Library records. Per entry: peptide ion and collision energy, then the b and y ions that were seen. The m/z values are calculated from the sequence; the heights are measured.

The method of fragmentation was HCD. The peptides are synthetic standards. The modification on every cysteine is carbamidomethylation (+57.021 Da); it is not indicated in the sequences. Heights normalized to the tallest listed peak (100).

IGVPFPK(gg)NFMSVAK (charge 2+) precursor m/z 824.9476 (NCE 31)
#1 147.113 (4%) <y1>
#2 171.113 (6%) <b2>
#3 218.150 (7%) <y2>
#4 270.181 (4%) <b3>
#5 317.218 (1%) <y3>
#6 367.234 (1%) <b4>
#7 404.250 (2%) <y4>
#8 514.302 (3%) <b5>
#9 535.291 (2%) <y5>
#10 568.300 (74%) <y9++>
#11 641.834 (12%) <y10++>
#12 682.359 (2%) <y6>
#13 690.361 (100%) <y11++>
#14 739.895 (7%) <y12++>
#15 768.406 (3%) <y13++>
#16 796.402 (6%) <y7>
#17 1038.540 (3%) <y8>
#18 1135.593 (50%) <y9>
#19 1282.661 (6%) <y10>
#20 1379.714 (18%) <y11>

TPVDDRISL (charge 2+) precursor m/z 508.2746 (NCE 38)
#1 132.102 (6%) <y1>
#2 199.108 (16%) <b2>
#3 219.134 (6%) <y2>
#4 298.176 (2%) <b3>
#5 442.727 (1%) <b8++>
#6 457.751 (17%) <y8++>
#7 488.319 (18%) <y4>
#8 603.346 (62%) <y5>
#9 684.331 (2%) <b6>
#10 718.373 (100%) <y6>
#11 817.441 (88%) <y7>
#12 914.494 (17%) <y8>

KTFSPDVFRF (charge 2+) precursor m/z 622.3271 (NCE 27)
#1 166.086 (29%) <y1>
#2 230.150 (18%) <b2>
#3 464.250 (12%) <b4>
#4 539.788 (12%) <b9++>
#5 568.324 (24%) <y4>
#6 676.330 (12%) <b6>
#7 780.404 (71%) <y6>
#8 867.436 (53%) <y7>
#9 1014.504 (100%) <y8>
#10 1115.552 (100%) <y9>

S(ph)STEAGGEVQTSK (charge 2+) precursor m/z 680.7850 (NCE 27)
#1 147.113 (4%) <y1>
#2 234.145 (10%) <y2>
#3 255.038 (5%) <b2>
#4 335.193 (17%) <y3>
#5 356.085 (9%) <b3>
#6 438.725 (1%) <y9++>
#7 463.251 (13%) <y4>
#8 485.128 (9%) <b4>
#9 503.246 (1%) <y10++>
#10 553.770 (5%) <y11++>
#11 556.165 (5%) <b5>
#12 562.320 (13%) <y5>
#13 691.362 (7%) <y6>
#14 748.384 (20%) <y7>
#15 799.251 (1%) <b8>
#16 805.405 (100%) <y8>
#17 876.442 (91%) <y9>
#18 898.319 (1%) <b9>
#19 1005.485 (33%) <y10>
#20 1106.532 (5%) <y11>

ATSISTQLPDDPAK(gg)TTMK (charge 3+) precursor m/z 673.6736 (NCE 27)
#1 147.113 (6%) <y1>
#2 173.092 (18%) <b2>
#3 260.124 (3%) <b3>
#4 278.153 (2%) <y2>
#5 379.201 (2%) <y3>
#6 445.742 (22%) <y7++>
#7 460.240 (3%) <b5>
#8 480.249 (7%) <y4>
#9 503.255 (2%) <y8++>
#10 609.295 (48%) <y10++>
#11 665.837 (16%) <y11++>
#12 722.387 (5%) <y5>
#13 729.867 (3%) <y12++>
#14 780.390 (9%) <y13++>
#15 793.424 (4%) <y6>
#16 802.430 (4%) <b8>
#17 823.906 (25%) <y14++>
#18 880.448 (8%) <y15++>
#19 890.476 (34%) <y7>
#20 923.964 (14%) <y16++>
#21 974.488 (3%) <y17++>
#22 1005.503 (12%) <y8>
#23 1120.530 (8%) <y9>
#24 1217.583 (100%) <y10>
#25 1330.667 (11%) <y11>
#26 1458.726 (2%) <y12>

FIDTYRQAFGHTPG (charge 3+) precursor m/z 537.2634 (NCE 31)
#1 173.092 (100%) <y2>
#2 261.160 (23%) <b2>
#3 274.140 (21%) <y3>
#4 376.187 (7%) <b3>
#5 411.199 (1%) <y4>
#6 468.220 (3%) <y5>
#7 477.234 (1%) <b4>
#8 615.289 (3%) <y6>
#9 617.802 (9%) <y11++>
#10 668.825 (4%) <b11++>
#11 675.315 (52%) <y12++>
#12 719.349 (4%) <b12++>
#13 731.857 (10%) <y13++>
#14 995.495 (2%) <b8>
#15 1142.563 (1%) <b9>
#16 1199.584 (4%) <b10>

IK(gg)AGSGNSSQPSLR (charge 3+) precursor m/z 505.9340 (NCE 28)
#1 175.119 (4%) <y1>
#2 236.648 (13%) <y4++>
#3 288.203 (1%) <y2>
#4 356.229 (6%) <b2>
#5 371.696 (4%) <b7++>
#6 375.235 (4%) <y3>
#7 415.212 (8%) <b8++>
#8 427.266 (2%) <b3>
#9 458.728 (2%) <b9++>
#10 472.288 (100%) <y4>
#11 571.320 (3%) <b5>
#12 600.346 (19%) <y5>
#13 628.341 (8%) <b6>
#14 687.378 (13%) <y6>
#15 742.384 (11%) <b7>
#16 774.410 (4%) <y7>
#17 829.416 (5%) <b8>
#18 916.448 (3%) <b9>
#19 1044.507 (2%) <b10>